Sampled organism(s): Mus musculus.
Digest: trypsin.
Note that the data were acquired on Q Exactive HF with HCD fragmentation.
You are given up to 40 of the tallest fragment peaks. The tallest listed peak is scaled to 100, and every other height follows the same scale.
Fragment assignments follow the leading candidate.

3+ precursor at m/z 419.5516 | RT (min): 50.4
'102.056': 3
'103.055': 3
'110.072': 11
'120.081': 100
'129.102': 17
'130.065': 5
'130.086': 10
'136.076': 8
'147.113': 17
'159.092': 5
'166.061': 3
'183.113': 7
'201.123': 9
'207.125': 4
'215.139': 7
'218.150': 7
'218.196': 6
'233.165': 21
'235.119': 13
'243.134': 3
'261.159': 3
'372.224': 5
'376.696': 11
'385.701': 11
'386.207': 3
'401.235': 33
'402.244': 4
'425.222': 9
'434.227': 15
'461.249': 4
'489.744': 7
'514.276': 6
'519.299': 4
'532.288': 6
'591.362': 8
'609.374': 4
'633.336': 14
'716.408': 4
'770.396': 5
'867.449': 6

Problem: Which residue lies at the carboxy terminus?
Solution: The residue is lysine (K).

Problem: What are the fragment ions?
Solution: imm(E) 102.056, imm(H) 110.072, imm(F) 120.081, y(1)-18 129.102, y(1)-17 130.086, y(1) 147.113, imm(W) 159.092, y(2)-17 201.123, int. PH-28 207.125, int. LE-28 215.139, y(2) 218.150, a(2) 233.165, int. PH 235.119, int. LE 243.134, b(2) 261.159, y(7)-18(2+) 376.696, y(7)(2+) 385.701, y(8)-18(2+) 425.222, y(8)(2+) 434.227, y(4) 461.249, y(9)-18(2+) 489.744, y(5) 532.288, y(6) 633.336, y(7) 770.396, y(8) 867.449

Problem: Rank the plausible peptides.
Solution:
1. FLEPHTAGWAK [almost certain]

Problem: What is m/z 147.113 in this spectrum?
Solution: The signal at m/z 147.113 corresponds to y(1), namely the last residue (K), charge 1+.

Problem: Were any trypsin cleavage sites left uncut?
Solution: Missed cleavages: none.